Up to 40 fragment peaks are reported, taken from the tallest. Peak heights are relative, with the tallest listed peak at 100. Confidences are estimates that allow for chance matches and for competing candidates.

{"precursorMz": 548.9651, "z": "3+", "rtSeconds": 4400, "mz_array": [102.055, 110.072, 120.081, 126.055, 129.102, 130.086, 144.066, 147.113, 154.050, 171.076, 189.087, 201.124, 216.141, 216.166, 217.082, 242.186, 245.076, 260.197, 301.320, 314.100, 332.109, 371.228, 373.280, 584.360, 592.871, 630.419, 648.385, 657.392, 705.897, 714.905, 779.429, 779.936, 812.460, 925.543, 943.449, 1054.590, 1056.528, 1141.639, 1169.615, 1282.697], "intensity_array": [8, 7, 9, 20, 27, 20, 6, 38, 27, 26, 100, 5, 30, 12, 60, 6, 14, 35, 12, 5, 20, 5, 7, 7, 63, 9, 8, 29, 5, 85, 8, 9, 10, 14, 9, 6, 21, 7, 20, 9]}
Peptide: SEDEPTRSLSGLILK
Probability correct: 0.99
Mods: none | Error: +0.3 ppm | Share of listed intensity explained: 70% | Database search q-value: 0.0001 | Precursor neutral mass: 1643.873 Da | Order taken from the database: P5-L9, S10-L12
Ion assignments:
189.087 a_2
714.905 y_13^2+
592.871 y_11^2+
217.082 b_2
147.113 y_1
260.197 y_2
657.392 y_12^2+
129.102 y_1-H2O
130.086 y_1-NH3
332.109 b_3
245.076 int(ED)
630.419 y_6
779.936 y_14^2+ 13C
102.055 E immonium
648.385 y_12-H2O^2+
779.429 y_14^2+
584.360 y_11-NH3^2+
373.280 y_3
242.186 y_2-H2O
314.100 b_3-H2O
705.897 y_13-H2O^2+
371.228 int(LSGL)
201.124 int(SL)

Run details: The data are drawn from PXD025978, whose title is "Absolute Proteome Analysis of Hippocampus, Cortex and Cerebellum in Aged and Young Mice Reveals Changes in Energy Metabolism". Biological source: Mus musculus. Experimental condition: strain: C57BL/10J; extract: SDS lysate, MED FASP LysC and trypsin digest. The digestion used trypsin. These are HCD spectra acquired on Q Exactive HF.